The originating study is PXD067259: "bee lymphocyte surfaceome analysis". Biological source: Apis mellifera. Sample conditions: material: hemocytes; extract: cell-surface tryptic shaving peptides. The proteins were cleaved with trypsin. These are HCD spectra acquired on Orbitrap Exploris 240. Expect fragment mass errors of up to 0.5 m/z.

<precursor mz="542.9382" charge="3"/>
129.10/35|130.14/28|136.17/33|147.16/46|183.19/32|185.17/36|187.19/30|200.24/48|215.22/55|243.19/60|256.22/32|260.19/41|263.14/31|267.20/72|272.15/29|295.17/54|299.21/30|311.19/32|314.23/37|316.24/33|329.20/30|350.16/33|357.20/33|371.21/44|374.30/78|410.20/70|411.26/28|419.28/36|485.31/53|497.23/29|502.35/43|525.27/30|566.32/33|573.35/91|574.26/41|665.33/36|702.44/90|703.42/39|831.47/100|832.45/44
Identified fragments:
831.47,y7
573.35,y5
702.44,y6
374.30,y3
267.20,a2
410.20,b3
295.17,b2
147.16,y1
832.45,y7 13C
502.35,y4
260.19,y2
574.26,y5 13C
703.42,y6 13C
665.33,b6-H2O
129.10,y1-H2O
497.23,b4
Suggested sequence: FFDSSVIEEAQNLK, probability 99%
Monoisotopic mass: 1625.7937 Da
Measured neutral mass: 1625.793 Da
Order not fixed by the main ion series: S5-I7